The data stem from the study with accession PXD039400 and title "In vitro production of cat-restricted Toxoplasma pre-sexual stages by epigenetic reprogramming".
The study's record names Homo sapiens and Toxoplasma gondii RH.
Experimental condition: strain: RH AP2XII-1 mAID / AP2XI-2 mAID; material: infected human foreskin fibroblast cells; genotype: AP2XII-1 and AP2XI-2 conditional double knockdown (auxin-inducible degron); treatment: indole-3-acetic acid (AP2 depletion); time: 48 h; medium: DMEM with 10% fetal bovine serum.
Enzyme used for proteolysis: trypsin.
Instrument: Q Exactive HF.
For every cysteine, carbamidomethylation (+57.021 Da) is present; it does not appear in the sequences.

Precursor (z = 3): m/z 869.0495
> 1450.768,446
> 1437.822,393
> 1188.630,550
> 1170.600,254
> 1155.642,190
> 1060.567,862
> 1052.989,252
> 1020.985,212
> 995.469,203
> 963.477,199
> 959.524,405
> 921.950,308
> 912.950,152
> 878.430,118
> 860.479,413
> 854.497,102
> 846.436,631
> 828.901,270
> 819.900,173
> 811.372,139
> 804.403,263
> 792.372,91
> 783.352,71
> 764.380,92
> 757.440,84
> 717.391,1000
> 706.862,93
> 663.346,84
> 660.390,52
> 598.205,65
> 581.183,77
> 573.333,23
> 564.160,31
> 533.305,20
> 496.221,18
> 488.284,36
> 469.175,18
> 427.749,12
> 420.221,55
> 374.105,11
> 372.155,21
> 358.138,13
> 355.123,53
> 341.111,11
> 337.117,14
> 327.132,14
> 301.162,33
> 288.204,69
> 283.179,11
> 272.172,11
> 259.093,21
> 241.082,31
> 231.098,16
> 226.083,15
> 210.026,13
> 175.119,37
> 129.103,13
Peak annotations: [(175.119, "y1+ +R"), (420.221, "y4+ +SGT"), (533.305, "y5+ +I"), (717.391, "y7+ +PS"), (846.436, "y8+ +E"), (959.524, "y9+ +I"), (1060.567, "y10+ +T"), (1188.630, "y11+ +Q"), (663.346, "y12++ +H"), (706.862, "y13++ +S"), (764.380, "y14++ +D"), (828.901, "y15++ +E"), (878.430, "y16++ +V"), (921.950, "y17++ +S"), (995.469, "y18++ +M(ox)"), (1052.989, "y19++ +D"), (259.093, "b2+ +EE"), (819.900, "y15-H2O++"), (912.950, "y17-H2O++"), (1020.985, "y19-CH4SO++"), (241.082, "b2-H2O+"), (355.123, "b3-H2O+"), (598.205, "b5-H2O+"), (231.098, "a2+"), (358.138, "int. NQD"), (372.155, "int. ENQ")]
Putative peptide: EENQDM(ox)SVEDSHQTIEPSISGTR, very strong
Elemental formula: C103H165N31O46S; Explained intensity: 65%; Cleavages seen: 17 of 22; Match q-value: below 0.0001; Protein match: SAG-related sequence SRS16A (TGRH88_006910, A0A7J6KCP2); Protein positions: 44-66; Measured neutral mass: 2604.127 Da
Likely also present: GSRPGKPVQLTEAEIR, charge 2, m/z 869.49; its peaks: y2+ 288.204, b3+ 301.162, y4+ 488.284, y10+ 1155.642, b14+ 1450.768